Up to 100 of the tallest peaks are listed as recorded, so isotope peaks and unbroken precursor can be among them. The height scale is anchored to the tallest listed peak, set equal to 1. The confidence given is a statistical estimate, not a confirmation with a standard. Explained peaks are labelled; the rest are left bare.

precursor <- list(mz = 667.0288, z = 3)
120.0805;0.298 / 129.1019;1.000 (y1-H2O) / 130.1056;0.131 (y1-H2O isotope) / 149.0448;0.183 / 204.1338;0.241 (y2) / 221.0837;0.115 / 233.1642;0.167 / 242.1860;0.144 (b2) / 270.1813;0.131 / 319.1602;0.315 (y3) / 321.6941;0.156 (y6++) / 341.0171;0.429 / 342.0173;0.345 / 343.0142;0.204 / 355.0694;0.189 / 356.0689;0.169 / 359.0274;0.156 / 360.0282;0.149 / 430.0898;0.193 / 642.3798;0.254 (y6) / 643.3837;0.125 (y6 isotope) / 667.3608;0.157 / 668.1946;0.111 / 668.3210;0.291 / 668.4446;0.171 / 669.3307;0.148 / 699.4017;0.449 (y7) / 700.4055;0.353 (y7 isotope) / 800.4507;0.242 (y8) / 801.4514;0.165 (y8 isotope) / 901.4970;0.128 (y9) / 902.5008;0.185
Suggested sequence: LKIGNGLEDGTTTGPLIDGK
Certainty: probable
Chemical formula: C86H147N23O31
Matched intensity: 49%
Bonds covered: 7 of 19
Measured neutral mass: 1998.065 Da
Stretches of unproven order: L1-K2, I3-T11, P15-I17, G19-K20

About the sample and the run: Sample details: material: biological traces on historical clothing; extract: SDS-PAGE single band, trypsin digest. Proteolysis was carried out with trypsin. Spectra from Orbitrap Astral.